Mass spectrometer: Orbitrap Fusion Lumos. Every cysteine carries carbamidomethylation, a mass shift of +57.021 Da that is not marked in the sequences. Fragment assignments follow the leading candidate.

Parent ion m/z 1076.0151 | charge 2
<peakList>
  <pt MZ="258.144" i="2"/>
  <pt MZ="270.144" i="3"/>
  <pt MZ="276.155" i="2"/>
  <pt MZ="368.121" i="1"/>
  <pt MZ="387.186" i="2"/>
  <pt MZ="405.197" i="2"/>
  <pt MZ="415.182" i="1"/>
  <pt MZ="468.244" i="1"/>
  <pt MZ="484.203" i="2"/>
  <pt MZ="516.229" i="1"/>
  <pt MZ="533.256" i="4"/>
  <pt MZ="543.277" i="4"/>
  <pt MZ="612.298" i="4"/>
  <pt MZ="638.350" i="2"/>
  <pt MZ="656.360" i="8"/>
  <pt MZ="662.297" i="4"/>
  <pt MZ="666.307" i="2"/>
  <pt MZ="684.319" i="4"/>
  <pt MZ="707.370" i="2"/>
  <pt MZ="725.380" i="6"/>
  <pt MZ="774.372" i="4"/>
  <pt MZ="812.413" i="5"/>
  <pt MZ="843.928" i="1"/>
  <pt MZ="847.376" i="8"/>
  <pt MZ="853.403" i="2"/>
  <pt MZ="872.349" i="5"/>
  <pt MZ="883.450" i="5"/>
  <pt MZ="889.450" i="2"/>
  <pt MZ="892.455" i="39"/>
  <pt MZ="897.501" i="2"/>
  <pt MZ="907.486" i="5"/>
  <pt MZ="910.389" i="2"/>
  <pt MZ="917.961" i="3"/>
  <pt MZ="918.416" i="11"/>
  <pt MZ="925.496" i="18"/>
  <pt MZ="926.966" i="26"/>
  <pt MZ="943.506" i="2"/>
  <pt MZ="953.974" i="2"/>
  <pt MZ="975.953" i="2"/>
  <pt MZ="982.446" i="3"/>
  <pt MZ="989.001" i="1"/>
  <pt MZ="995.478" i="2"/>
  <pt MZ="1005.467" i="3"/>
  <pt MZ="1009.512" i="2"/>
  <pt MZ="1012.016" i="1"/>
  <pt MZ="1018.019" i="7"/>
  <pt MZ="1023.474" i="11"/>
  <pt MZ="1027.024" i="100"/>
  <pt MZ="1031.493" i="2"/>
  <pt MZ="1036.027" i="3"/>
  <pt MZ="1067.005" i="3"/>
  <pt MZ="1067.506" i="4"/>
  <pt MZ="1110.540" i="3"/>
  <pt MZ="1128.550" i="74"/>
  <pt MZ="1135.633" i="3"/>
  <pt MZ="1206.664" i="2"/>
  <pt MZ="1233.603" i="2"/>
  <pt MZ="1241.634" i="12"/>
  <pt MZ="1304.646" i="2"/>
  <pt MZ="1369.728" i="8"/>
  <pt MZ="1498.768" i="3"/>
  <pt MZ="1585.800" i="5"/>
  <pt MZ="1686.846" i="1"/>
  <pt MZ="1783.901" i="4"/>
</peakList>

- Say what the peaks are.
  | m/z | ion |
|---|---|
| 276.155 | y2 |
| 405.197 | y3 |
| 533.256 | y4 |
| 662.297 | y5 |
| 847.376 | y7 |
| 918.416 | y8 |
| 1031.493 | y9 |
| 1128.550 | y10 |
| 1241.634 | y11 |
| 1369.728 | y12 |
| 1498.768 | y13 |
| 1585.800 | y14 |
| 1686.846 | y15 |
| 843.928 | y15++ |
| 1783.901 | y16 |
| 892.455 | y16++ |
| 975.953 | y17++ |
| 368.121 | b3 |
| 910.389 | b8 |
| 1023.474 | b9 |
| 1233.603 | b11 |
| 1304.646 | b12 |
| 258.144 | y2-H2O |
| 387.186 | y3-H2O |
| 516.229 | y4-NH3 |
| 1110.540 | y10-H2O |
| 883.450 | y16-H2O++ |
| 926.966 | y17-H3PO4++ |
| 270.144 | b3-H3PO4 |
| 468.244 | b5-H3PO4 |
| 684.319 | b7-H3PO4 |
| 812.413 | b8-H3PO4 |
| 925.496 | b9-H3PO4 |
| 1005.467 | b9-H2O |
| 1135.633 | b11-H3PO4 |
| 1206.664 | b12-H3PO4 |
| 889.450 | b17-H3PO4++ |
| 953.974 | b18-H3PO4++ |
| 995.478 | a9 |
| 1027.024 | parent-H3PO4++ |
| 1067.005 | parent-H2O++ |
| 1067.506 | parent-NH3++ |
| 415.182 | int PTSE |
| 543.277 | int PTSEK |
| 656.360 | int PTSEKI |

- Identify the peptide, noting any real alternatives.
  SLS(ph)PTSEKIPIAGQEQEEK [very high, 99%]